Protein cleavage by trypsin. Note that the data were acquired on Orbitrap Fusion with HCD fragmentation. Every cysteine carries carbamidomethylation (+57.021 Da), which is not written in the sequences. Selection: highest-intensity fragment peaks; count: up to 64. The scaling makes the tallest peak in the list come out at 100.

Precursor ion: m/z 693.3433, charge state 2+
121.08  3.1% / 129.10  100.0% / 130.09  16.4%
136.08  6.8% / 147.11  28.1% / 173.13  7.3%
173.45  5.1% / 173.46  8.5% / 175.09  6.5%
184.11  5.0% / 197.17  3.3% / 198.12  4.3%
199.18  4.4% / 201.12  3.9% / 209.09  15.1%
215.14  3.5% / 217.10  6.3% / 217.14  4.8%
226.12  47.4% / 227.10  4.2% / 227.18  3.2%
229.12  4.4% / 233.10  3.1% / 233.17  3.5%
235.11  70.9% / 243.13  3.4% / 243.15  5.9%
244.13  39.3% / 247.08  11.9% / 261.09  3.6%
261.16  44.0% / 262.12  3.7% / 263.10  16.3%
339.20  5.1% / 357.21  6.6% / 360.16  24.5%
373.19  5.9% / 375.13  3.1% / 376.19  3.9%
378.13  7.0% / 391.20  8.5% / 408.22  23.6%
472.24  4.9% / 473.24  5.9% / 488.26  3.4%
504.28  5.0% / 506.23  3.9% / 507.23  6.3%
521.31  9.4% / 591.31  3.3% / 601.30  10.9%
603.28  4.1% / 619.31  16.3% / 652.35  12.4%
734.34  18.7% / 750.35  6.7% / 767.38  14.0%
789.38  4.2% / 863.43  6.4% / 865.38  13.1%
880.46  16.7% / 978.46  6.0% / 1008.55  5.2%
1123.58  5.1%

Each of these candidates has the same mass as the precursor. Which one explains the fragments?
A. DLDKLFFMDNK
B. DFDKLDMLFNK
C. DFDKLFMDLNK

DFDKLDMLFNK, option B. The number of matched b and y ions is 6 for A, 16 for B and 10 for C.

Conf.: near certain, 99%
Explained peaks: 129.10 y1-H2O | 130.09 y1-NH3 | 147.11 y1 | 201.12 LD-CO internal | 229.12 LD internal | 235.11 a2 | 243.15 y2-H2O | 244.13 y2-NH3 | 247.08 DM internal | 261.16 y2 | 262.12 FN internal | 263.10 b2 | 357.21 DKL internal | 360.16 LDM internal | 378.13 b3 | 391.20 y3-NH3 | 408.22 y3 | 472.24 DKLD internal | 473.24 LDML internal | 488.26 KLDM internal | 504.28 y4-NH3 | 506.23 b4 | 507.23 DMLF internal | 521.31 y4 | 591.31 a5 | 601.30 b5-H2O | 619.31 b5 | 652.35 y5 | 734.34 b6 | 750.35 y6-NH3 | 767.38 y6 | 863.43 y7-NH3 | 865.38 b7 | 880.46 y7 | 978.46 b8 | 1008.55 y8 | 1123.58 y9